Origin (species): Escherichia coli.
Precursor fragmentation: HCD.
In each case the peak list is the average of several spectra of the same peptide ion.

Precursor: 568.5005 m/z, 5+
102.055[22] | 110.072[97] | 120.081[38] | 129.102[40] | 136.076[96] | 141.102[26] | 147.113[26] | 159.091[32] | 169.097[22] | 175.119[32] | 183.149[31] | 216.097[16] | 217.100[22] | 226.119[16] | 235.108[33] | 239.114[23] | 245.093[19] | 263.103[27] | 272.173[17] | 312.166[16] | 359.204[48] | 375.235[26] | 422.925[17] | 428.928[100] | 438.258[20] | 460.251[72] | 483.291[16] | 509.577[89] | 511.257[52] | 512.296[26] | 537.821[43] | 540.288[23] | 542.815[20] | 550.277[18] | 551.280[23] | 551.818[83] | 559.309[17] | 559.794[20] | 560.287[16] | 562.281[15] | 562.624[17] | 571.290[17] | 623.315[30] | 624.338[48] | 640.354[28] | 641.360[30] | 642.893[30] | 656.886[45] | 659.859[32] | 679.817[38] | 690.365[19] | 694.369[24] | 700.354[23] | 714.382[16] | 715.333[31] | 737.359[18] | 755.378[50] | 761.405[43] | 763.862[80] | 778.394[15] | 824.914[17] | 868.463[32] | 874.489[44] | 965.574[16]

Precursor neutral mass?
2837.466 Da [(m/z − 1.00728) × 5].

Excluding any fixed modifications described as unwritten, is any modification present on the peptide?
Yes, the peptide is modified: carbamidomethylation on C15.

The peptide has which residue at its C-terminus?
Residue: arginine (R).

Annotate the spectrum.
175.119 y1 +R, 375.235 y3 +SL, 512.296 y4 +H, 640.354 y5 +Q, 755.378 y6 +D, 868.463 y7 +L, 571.290 y9^2 +SW, 679.817 y11^2 +GC[+57.0215], 715.333 y12^2 +A, 763.862 y13^2 +P, 509.577 y13^3, 239.114 b2 +HT, 965.574 b8, 483.291 b8^2, 551.818 b9^2 +H, 656.886 b11^2 +PL, 438.258 b11^3, 312.166 y5-NH3^2, 562.281 y9-H2O^2, 542.815 b9-H2O^2, 141.102 internal-PA-CO, 169.097 internal-PA, 226.119 internal-PAG, 110.072 imm(H), 159.091 imm(W)

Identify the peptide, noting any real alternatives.
HTLLLLHHHPLPAGC[+57.0215]SWLDQHSLR, high, 99%

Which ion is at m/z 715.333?
It is y12^2 at m/z 715.333: the last 12 residues (AGCSWLDQHSLR), charge 2+.

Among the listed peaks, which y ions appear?
y1, y3, y4, y5, y6, y7, y9, y11, y12 and y13.

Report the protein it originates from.
3',5'-cyclic adenosine monophosphate phosphodiesterase CpdA (cpdA, P0AEW4), residues 158 to 181.

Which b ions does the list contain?
b2, b8, b9 and b11.